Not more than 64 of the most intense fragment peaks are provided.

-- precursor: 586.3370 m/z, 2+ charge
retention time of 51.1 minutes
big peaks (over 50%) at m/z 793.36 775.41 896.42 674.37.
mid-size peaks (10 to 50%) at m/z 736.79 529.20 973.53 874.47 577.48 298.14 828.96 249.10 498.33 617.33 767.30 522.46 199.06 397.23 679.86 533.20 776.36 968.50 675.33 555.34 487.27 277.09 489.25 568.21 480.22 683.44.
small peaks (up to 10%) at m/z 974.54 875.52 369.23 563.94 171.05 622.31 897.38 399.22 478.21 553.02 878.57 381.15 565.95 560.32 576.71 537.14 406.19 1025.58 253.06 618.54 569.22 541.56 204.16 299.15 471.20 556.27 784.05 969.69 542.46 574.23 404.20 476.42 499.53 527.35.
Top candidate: VVVVTGGAN(deam)GIGK - highly likely
PTMs: deamidation on N9
Theoretical neutral mass: 1170.6608 Da
Precursor error: -1.2 ppm
Matched intensity: 50%
Backbone bonds with an ion: 9 of 12
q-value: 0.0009
From protein: 3-ketoacyl-ACP reductase (HNR31_000995, A0A7W0BY41)
Order not shown by the fragments: N9-I11
Ion assignments:
* 204.16 = y2
* 489.25 = y5
* 560.32 = y6
* 617.33 = y7
* 674.37 = y8
* 775.41 = y9
* 874.47 = y10
* 973.53 = y11
* 487.27 = y11^2+
* 199.06 = b2
* 298.14 = b3
* 397.23 = b4
* 498.33 = b5
* 555.34 = b6
* 683.44 = b8
* 968.50 = b11
* 1025.58 = b12
* 471.20 = y5-H2O
* 480.22 = b5-H2O
* 171.05 = a2
* 369.23 = a4
* 527.35 = a6
* 577.48 = p-H2O^2+
* 499.53 = b5 13C
* 556.27 = b6 13C
* 675.33 = y8 13C
* 776.36 = y9 13C
* 875.52 = y10 13C
* 969.69 = b11 13C
* 974.54 = y11 13C

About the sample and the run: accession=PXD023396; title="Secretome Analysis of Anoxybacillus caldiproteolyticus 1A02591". The sample was sourced from Thermaerobacillus caldiproteolyticus. Culture supernatant after 12 h at 55°C in casein medium; proteins precipitated with TCA/acetone, denatured in guanidine-HCl, reduced, alkylated, trypsin digested, ZipTip C18 desalted; LC-MS/MS on LTQ Orbitrap Elite. Sample conditions: strain: 1A02591; material: culture supernatant (secretome); medium: casein medium (0.3% casein, 0.2% yeast extract, artificial seawater, pH 7.5); time: 12 h growth at 55°C; extract: TCA/acetone precipitated proteins, trypsin digest; genome: JAEILW000000000. Protein cleavage by trypsin. Mass spectrometer: LTQ Orbitrap Elite. Fragmentation method: CID. Low-resolution MS/MS; allow 0.5 m/z on fragment masses.